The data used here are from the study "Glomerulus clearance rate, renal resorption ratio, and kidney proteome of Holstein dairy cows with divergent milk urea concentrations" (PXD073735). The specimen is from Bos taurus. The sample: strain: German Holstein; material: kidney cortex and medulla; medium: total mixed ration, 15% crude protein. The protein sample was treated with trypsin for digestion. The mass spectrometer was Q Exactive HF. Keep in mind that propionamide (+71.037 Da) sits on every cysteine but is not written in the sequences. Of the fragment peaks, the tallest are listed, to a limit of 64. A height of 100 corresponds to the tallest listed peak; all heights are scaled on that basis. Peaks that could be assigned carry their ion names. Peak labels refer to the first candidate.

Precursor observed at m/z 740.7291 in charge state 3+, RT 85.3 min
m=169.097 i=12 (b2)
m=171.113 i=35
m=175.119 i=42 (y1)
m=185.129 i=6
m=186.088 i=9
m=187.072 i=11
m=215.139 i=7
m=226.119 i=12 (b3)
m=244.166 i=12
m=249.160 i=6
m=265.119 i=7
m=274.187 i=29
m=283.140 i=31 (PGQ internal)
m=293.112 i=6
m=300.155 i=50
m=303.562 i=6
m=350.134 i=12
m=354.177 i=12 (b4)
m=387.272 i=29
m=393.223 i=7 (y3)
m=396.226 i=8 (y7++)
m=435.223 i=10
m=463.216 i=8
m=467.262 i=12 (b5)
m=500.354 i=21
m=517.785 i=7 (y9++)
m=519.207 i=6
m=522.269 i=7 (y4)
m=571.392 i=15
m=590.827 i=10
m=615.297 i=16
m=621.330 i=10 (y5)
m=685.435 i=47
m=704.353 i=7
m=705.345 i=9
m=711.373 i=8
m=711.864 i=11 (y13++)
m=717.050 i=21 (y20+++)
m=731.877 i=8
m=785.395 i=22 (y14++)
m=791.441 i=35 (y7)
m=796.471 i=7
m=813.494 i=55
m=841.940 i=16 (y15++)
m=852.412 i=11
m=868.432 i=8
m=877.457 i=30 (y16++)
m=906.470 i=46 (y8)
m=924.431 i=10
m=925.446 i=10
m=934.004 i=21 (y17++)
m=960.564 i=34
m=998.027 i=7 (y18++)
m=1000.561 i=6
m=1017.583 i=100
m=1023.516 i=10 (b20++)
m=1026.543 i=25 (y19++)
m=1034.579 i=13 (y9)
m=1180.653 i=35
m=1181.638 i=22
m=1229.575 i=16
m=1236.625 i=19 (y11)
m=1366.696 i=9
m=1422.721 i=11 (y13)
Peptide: APGQLALFSVSDKN(+0.98)GLVEFAR (99%)
Modifications: deamidation on N14
Molecular formula: C100H158N26O31
Matched intensity: 38%
Cleavages seen: 16 of 20
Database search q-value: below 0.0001